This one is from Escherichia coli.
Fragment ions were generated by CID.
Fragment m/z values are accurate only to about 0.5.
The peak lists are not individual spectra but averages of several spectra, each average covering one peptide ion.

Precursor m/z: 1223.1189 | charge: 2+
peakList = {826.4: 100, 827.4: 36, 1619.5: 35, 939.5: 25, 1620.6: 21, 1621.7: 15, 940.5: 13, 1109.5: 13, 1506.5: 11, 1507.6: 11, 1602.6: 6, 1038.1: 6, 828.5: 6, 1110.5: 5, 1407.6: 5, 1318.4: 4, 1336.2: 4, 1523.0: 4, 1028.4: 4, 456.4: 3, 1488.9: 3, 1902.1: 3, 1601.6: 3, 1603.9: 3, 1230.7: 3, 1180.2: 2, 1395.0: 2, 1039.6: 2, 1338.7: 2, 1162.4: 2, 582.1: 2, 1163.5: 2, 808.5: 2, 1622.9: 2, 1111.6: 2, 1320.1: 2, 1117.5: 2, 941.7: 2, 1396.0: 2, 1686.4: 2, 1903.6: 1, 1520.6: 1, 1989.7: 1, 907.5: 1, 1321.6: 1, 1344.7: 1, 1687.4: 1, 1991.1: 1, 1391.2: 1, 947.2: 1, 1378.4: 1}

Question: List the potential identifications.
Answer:
- EM(+15.99)LPLC(+57.02)YQEGVAVIPWSPLAR [0.99]

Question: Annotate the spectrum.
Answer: y4 (456.4); y7 (826.4); y7 13C (827.4); y8 (939.5); y8 13C (940.5); y18^2 (1028.4); y10 (1109.5); y10 13C (1110.5); b9-18 (1162.4); b11-18 (1318.4); b12 (1407.6); b13 (1506.5); b13 13C (1507.6); y14 (1523.0); b14-18 (1601.6); b14-17 (1602.6); b14 (1619.5); b14 13C (1620.6)

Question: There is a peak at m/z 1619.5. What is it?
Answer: The annotation at m/z 1619.5 is b14, which stands for the first 14 residues (EMLPLCYQEGVAVI), charge 1+.

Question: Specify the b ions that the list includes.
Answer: b12, b13 and b14.

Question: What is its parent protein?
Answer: 1-deoxyxylulose-5-phosphate synthase YajO (yajO, P77735), residues 196 to 216.